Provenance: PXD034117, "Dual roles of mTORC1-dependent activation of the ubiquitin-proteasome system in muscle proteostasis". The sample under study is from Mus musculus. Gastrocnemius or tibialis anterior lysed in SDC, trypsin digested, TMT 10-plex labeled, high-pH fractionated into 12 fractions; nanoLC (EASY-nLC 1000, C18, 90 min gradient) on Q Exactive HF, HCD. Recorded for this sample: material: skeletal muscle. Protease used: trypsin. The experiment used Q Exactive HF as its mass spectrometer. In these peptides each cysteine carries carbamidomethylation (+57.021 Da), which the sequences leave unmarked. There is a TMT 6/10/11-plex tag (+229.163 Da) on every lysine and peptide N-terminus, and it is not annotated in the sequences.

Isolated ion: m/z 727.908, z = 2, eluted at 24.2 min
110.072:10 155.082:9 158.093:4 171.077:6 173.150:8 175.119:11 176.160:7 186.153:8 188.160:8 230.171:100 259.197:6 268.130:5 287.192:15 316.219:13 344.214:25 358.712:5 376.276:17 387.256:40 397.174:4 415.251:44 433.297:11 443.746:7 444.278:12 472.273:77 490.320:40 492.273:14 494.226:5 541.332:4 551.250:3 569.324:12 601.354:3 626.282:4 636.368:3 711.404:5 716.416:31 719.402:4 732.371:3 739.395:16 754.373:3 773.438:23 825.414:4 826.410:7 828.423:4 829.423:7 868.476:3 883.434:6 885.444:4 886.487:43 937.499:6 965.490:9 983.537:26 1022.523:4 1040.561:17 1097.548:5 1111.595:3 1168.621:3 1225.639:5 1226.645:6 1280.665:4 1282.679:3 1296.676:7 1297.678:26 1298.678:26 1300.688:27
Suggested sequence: GGAGPP(+15.99)GPEGGK (prob. 90%)
Modified residues: oxidation on P6
Monoisotopic mass: 1453.7931 Da
Backbone bonds with an ion: 10 of 11
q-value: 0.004
Source protein: Collagen alpha-1(III) chain (Col3a1, P08121)
Residues: 695-706
Taxon: Mus musculus
Measured neutral mass: 1453.801 Da
Order taken from the database: P8-E9
Assignments:
110.072 10 ?
155.082 9 int. GP
158.093 4 ?
171.077 6 int. P(+15.99)G
173.150 8 ?
175.119 11 ?
176.160 7 ?
186.153 8 ?
188.160 8 ?
230.171 100 cleaved tag
259.197 6 a1
268.130 5 int. GPP(+15.99)
287.192 15 b1
316.219 13 a2
344.214 25 b2
358.712 5 ?
376.276 17 y1
387.256 40 a3
397.174 4 int. P(+15.99)GPE
415.251 44 b3
433.297 11 y2
443.746 7 y7++
444.278 12 a4
472.273 77 b4
490.320 40 y3
492.273 14 y8++
494.226 5 int. PP(+15.99)GPE
541.332 4 a5
551.250 3 int. PP(+15.99)GPEG
569.324 12 b5
601.354 3 y4-H2O
626.282 4 ?
636.368 3 ?
711.404 5 a7
716.416 31 y5
719.402 4 ?
732.371 3 ?
739.395 16 b7
754.373 3 ?
773.438 23 y6
825.414 4 ?
826.410 7 ?
828.423 4 ?
829.423 7 ?
868.476 3 y7-H2O
883.434 6 ?
885.444 4 ?
886.487 43 y7
937.499 6 a9
965.490 9 b9
983.537 26 y8
1022.523 4 ?
1040.561 17 y9
1097.548 5 ?
1111.595 3 y10
1168.621 3 y11
1225.639 5 ?
1226.645 6 ?
1280.665 4 ?
1282.679 3 ?
1296.676 7 ?
1297.678 26 ?
1298.678 26 ?
1300.688 27 ?